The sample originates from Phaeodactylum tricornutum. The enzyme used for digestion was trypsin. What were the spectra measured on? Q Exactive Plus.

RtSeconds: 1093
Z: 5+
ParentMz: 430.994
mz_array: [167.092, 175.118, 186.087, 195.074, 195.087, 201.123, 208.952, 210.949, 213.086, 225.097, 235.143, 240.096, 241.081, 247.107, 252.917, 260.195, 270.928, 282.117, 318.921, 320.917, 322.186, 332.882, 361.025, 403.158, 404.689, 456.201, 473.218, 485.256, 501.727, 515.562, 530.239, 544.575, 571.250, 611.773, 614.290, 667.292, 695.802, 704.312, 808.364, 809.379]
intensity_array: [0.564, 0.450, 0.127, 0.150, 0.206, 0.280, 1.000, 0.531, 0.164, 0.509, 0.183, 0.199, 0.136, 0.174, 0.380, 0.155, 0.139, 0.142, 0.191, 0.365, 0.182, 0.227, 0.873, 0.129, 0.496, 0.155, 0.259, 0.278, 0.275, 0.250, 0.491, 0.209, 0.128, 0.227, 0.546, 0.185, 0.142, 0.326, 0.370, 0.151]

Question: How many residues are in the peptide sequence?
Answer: The peptide has 17 residues.

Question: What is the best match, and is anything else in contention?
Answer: QEYVSHGQYGGHH[+57.0215]EYFR 85%

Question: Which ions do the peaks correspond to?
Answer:
- 175.118: y1
- 322.186: y2
- 614.290: y4
- 808.364: y5
- 404.689: y5++
- 473.218: y6++
- 501.727: y7++
- 530.239: y8++
- 611.773: y9++
- 704.312: y11++
- 515.562: y12+++
- 544.575: y13+++
- 667.292: y10-NH3++
- 695.802: y11-NH3++
- 240.096: b2-H2O
- 241.081: b2-NH3
- 403.158: b3-H2O
- 456.201: b8-H2O++
- 167.092: int. HG-CO
- 186.087: int. GQ
- 195.087: int. HG
- 225.097: int. SH
- 282.117: int. SHG

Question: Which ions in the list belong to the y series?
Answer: y1, y2, y4, y5, y6, y7, y8, y9, y11, y12 and y13.

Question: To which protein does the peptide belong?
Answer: Uncharacterized protein (PTTT1_LOCUS6283, A0A8J9X0Y9), residues 231 to 247.